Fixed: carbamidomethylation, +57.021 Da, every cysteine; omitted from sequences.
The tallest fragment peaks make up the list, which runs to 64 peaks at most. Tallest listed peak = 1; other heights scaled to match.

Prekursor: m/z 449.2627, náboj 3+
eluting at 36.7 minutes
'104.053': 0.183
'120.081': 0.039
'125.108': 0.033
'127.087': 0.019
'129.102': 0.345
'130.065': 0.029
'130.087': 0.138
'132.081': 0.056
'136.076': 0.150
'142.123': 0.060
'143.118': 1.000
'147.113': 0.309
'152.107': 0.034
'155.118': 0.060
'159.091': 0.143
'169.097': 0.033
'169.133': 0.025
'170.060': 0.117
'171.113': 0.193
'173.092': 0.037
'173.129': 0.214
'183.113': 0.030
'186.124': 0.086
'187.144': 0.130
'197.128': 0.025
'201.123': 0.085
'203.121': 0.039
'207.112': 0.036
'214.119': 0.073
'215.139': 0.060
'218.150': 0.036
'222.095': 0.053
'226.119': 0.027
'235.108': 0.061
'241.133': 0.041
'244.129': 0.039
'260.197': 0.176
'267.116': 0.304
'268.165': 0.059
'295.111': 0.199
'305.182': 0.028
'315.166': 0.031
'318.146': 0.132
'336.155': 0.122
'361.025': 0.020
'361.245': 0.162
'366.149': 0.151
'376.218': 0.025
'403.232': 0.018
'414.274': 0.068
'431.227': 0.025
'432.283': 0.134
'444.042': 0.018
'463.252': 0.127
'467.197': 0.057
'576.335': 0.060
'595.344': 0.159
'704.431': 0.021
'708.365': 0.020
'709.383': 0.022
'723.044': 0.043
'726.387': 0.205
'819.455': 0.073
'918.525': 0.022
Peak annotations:
ion	m/z
y1 +K	147.113
y2 +A	218.150
y3 +S	305.182
y4 +A	376.218
y5 +S	463.252
y6 +I	576.335
y7 +K	704.431
y8 +D	819.455
y9 +V	918.525
b2 +LT	215.139
y1-H2O	129.102
y1-NH3	130.087
y2-NH3	201.123
b2-H2O	197.128
a2	187.144
Matches:
  LTVNVDKISASAK (99%)
Mods: none; Calculated monoisotopic mass: 1344.7613 Da; Explained intensity: 23%; Cleavages seen: 10 of 12; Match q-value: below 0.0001; Order not fixed by the main ion series: L1-T2, V3-N4
Probable co-eluting peptide: AVMYATLK, 2+, precursor 448.75. Ions: b2 171.113, y2 260.197, y3 361.245, y4 432.283, y5 595.344, y6 726.387

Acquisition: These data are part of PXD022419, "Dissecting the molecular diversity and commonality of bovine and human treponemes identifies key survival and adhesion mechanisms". Recorded for this sample: material: cell pellet. Digest: trypsin. The instrument was Q Exactive.